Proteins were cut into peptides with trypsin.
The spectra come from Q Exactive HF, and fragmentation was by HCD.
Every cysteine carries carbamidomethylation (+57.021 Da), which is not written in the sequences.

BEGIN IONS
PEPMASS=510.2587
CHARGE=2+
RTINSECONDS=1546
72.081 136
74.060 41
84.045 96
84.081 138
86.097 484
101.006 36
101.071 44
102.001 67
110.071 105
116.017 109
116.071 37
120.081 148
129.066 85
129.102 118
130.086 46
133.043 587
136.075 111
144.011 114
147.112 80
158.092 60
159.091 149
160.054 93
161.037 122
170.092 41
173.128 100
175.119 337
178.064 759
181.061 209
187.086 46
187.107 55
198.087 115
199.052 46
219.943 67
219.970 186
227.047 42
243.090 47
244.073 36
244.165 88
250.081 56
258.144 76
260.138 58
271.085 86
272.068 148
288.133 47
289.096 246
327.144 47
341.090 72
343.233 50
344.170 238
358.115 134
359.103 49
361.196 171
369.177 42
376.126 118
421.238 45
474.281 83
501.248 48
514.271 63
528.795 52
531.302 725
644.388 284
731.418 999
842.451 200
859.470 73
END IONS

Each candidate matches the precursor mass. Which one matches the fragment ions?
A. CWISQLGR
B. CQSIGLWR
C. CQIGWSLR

Answer: B
Matching b and y ions: 2 for A, 9 for B and 4 for C.

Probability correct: 99%
Fragment matches: imm(Q-NH3) at 84.045 | imm(L/I) at 86.097 | imm(Q) at 101.071 | a1 at 133.043 | y1-NH3 at 158.092 | imm(W) at 159.091 | y1 at 175.119 | internal SIG at 258.144 | b2-H2O at 271.085 | b2-NH3 at 272.068 | b2 at 289.096 | y2-NH3 at 344.170 | b3-H2O at 358.115 | b3-NH3 at 359.103 | y2 at 361.196 | b3 at 376.126 | y7-H2O++ at 421.238 | y3 at 474.281 | parent-H2O++ at 501.248 | y4-NH3 at 514.271 | y4 at 531.302 | y5 at 644.388 | y6 at 731.418 | y7-NH3 at 842.451 | y7 at 859.470